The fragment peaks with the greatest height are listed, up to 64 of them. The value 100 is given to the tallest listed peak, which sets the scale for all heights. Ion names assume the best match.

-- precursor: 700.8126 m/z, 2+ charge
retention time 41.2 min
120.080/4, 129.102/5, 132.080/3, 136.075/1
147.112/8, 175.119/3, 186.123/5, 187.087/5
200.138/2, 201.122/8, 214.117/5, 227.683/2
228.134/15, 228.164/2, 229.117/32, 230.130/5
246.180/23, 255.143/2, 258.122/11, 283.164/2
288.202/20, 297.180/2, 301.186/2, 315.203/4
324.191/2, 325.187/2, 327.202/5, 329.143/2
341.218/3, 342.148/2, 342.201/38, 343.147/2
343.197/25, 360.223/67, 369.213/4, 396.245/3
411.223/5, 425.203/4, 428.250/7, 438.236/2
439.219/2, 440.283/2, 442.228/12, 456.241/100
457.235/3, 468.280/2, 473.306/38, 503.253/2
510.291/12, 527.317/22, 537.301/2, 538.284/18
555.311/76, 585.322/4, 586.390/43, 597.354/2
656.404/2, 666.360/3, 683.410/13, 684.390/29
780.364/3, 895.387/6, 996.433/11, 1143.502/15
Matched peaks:
175.119  y1
503.253  y4
780.364  y6
895.387  y7
996.433  y8
1143.502  y9
258.122  b2
230.130  a2
120.080  F immonium
136.075  Y immonium
Ranking:
* AWFTDNYEQAR (likely, 75%)
Observed mass: 1399.611 Da

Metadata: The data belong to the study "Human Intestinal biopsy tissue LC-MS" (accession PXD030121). The sample material stems from Homo sapiens. Experimental condition: material: colon biopsy tissue; clinical group: severe ulcerative colitis; treatment: none (no infliximab history). Protease for the digest: trypsin. Setup: Orbitrap Exploris 480, HCD.